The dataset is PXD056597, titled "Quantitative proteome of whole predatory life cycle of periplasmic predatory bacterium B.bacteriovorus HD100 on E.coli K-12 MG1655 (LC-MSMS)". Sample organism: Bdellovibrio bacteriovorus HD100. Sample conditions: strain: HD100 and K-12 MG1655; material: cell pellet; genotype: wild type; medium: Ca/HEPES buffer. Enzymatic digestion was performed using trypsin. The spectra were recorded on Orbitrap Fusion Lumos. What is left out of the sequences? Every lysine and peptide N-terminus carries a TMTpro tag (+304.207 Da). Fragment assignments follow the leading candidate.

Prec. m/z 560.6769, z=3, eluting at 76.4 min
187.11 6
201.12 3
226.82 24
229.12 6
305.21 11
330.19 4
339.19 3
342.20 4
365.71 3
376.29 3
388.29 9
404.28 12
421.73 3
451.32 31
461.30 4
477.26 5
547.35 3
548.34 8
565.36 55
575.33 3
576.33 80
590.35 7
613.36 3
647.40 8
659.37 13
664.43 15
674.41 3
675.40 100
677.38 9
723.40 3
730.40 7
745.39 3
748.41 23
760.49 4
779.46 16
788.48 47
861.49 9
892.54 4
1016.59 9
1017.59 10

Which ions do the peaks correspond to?
201.12 (int. LD-CO), 229.12 (int. LD), 305.21 (whole tag), 342.20 (int. ILD), 376.29 (a1), 404.28 (b1), 451.32 (y1), 461.30 (b2), 547.35 (y2-H2O), 548.34 (a3), 565.36 (y2), 576.33 (b3), 647.40 (y3-NH3), 664.43 (y3), 675.40 (b4), 760.49 (a5), 779.46 (y4), 788.48 (b5), 892.54 (y5), 1016.59 (b7), 1017.59 (b7 M+1)

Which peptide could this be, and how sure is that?
VGDVILDVNK
Certainty: 99%

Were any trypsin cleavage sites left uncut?
No missed cleavages.

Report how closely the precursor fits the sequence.
Since the calculated m/z is 560.6778, the error works out to -1.5 ppm.

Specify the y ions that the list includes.
y1, y2, y3, y4 and y5.

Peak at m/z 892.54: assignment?
m/z 892.54 is identified as y5, representing the last 5 residues (LDVNK), charge 1+.